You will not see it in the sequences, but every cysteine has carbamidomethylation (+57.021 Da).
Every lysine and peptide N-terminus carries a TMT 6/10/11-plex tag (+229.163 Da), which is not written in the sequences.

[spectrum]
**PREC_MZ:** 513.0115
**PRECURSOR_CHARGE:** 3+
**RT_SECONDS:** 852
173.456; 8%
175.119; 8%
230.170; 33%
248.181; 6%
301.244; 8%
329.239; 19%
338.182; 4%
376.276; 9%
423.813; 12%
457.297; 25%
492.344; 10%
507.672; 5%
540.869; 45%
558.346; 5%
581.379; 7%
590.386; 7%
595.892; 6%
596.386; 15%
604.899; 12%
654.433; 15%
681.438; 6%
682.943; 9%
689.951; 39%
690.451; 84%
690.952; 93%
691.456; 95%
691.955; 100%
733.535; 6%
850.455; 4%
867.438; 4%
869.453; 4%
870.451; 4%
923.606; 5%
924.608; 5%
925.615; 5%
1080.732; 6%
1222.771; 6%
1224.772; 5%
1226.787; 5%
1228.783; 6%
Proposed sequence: VQPHLKK [very strong, 99%]
Modifications: only the fixed ones | Elemental formula: C63[13C]12H128N15[15N]3O15 | Monoisotopic mass: 1536.0120 Da | Precursor mass error: +0.4 ppm | Explained intensity: 28% | Cleavages seen: 6 of 6 | Neutral mass: 1536.013 Da | Order not fixed by the main ion series: none
Peak annotations: 540.87 y5^2+, 230.17 intact tag, 457.30 b2, 329.24 b1, 596.39 y6-NH3^2+, 604.90 y6^2+, 423.81 y3^2+, 492.34 y4^2+, 376.28 y1, 301.24 a1, 581.38 b6^2+, 733.54 y2, 1080.73 y5

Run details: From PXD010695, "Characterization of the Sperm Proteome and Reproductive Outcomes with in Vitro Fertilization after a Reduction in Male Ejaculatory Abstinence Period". The biological material was derived from Homo sapiens. Conditions of this sample: material: sperm from semen; clinical group: normal. Digested with trypsin. Instrument: Orbitrap Fusion, HCD.